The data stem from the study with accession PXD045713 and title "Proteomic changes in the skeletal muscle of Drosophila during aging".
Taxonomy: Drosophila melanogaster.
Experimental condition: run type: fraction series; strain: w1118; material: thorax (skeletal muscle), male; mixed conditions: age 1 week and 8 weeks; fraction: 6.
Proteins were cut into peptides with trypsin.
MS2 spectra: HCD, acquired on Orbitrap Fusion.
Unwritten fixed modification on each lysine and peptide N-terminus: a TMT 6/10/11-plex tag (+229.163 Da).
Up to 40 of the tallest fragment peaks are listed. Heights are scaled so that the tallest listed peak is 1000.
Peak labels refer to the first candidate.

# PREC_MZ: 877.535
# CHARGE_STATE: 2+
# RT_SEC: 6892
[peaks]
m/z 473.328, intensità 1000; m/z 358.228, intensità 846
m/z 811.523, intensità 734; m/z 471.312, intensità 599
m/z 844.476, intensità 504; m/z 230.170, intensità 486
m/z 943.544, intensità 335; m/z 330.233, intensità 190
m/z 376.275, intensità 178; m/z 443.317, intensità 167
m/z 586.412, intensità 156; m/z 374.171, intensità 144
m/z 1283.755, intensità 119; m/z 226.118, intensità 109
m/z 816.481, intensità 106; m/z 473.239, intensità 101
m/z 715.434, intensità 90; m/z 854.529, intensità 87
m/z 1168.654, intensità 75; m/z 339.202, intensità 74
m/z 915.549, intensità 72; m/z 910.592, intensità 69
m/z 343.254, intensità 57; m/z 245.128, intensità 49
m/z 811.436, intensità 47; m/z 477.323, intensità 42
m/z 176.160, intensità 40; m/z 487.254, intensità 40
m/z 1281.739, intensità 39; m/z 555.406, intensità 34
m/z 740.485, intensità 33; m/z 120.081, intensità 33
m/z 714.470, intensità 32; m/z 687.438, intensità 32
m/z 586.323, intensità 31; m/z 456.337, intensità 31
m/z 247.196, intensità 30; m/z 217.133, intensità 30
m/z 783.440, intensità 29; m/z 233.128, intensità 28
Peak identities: 120.08 = F immonium, 217.13 = internal-PF-CO, 226.12 = internal-PQ, 230.17 = tag ion, 245.13 = internal-PF, 330.23 = a1, 339.20 = internal-PQL, 358.23 = b1, 374.17 = internal-PFE, 376.28 = y1, 443.32 = a2, 471.31 = b2, 473.24 = internal-PFEV, 473.33 = y2, 487.25 = internal-LPFE, 586.41 = y3, 687.44 = a4, 714.47 = y4, 715.43 = b4, 811.52 = y5, 816.48 = a5, 844.48 = b5, 910.59 = y6, 915.55 = a6, 943.54 = b6, 1168.65 = b8, 1281.74 = b9, 1283.76 = y9
Suggested sequence: QLPFEVPQLPK (confidence 0.99)
Elemental formula: C78[13C]8H138N16[15N]2O20
Theoretical neutral mass: 1753.0544 Da
Share of listed intensity explained: 93%
Cleavages seen: 9 of 10
Protein: MICOS complex subunit MIC13 homolog QIL1 (QIL1, Q9VVH3)
Protein positions: 52-62